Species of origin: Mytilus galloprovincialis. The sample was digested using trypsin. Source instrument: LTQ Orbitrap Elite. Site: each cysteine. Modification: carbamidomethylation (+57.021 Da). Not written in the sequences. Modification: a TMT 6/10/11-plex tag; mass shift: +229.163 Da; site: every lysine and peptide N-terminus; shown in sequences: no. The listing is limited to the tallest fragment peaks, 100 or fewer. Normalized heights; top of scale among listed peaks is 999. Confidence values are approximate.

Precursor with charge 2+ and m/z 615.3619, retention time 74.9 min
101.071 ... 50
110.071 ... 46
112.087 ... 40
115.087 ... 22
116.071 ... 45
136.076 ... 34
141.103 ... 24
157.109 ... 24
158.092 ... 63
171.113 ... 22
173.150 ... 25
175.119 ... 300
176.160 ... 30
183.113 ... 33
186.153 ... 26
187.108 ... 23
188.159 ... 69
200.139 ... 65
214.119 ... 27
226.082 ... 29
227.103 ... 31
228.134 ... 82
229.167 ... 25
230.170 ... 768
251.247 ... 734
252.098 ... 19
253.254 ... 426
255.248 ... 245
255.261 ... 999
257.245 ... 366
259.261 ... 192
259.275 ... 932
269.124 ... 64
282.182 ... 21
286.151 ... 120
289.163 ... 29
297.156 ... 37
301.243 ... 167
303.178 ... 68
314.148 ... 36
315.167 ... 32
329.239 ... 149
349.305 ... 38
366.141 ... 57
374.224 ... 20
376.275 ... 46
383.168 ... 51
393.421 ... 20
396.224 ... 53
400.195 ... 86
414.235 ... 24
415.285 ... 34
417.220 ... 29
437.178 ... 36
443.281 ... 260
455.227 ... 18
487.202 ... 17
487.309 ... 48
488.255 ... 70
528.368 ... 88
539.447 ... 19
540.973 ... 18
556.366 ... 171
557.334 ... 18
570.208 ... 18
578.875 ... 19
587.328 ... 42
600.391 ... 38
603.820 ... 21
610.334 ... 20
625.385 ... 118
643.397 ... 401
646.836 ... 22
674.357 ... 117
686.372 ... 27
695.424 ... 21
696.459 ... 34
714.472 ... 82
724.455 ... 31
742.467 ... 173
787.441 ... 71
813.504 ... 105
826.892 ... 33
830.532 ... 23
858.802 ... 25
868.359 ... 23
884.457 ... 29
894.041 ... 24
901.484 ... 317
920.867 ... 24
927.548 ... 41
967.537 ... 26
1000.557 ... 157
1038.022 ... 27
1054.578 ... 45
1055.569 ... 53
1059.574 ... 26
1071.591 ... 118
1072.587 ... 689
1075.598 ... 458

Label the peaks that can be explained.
{"175.119": "y1+ +R", "303.178": "y2+ +Q", "417.220": "y3+ +N", "488.255": "y4+ +A", "587.328": "y5+ +V", "674.357": "y6+ +S", "787.441": "y7+ +I", "901.484": "y8+ +N", "329.239": "b1+ +V", "443.281": "b2+ +N", "556.366": "b3+ +I", "643.397": "b4+ +S", "742.467": "b5+ +V", "813.504": "b6+ +A", "927.548": "b7+ +N", "157.109": "y1-H2O+", "158.092": "y1-NH3+", "286.151": "y2-NH3+", "400.195": "y3-NH3+", "884.457": "y8-NH3+", "625.385": "b4-H2O+", "724.455": "b5-H2O+", "301.243": "a1+", "415.285": "a2+", "528.368": "a3+", "714.472": "a5+", "297.156": "internal-NIS-H2O", "314.148": "internal-ANQ", "315.167": "internal-NIS", "414.235": "internal-NISV", "101.071": "Imm-Q", "112.087": "Imm-R-NH3", "230.170": "cleaved tag"}

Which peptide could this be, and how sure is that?
VNISVANQR (firm, 99%)

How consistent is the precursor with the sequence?
Theory gives m/z 615.3618; the error is then +0.1 ppm.

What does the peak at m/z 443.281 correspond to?
The signal at m/z 443.281 is annotated b2+: the first 2 residues (VN), charge 1+.

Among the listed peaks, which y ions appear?
y1, y2, y3, y4, y5, y6, y7 and y8.

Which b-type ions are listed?
b1, b2, b3, b4, b5, b6 and b7.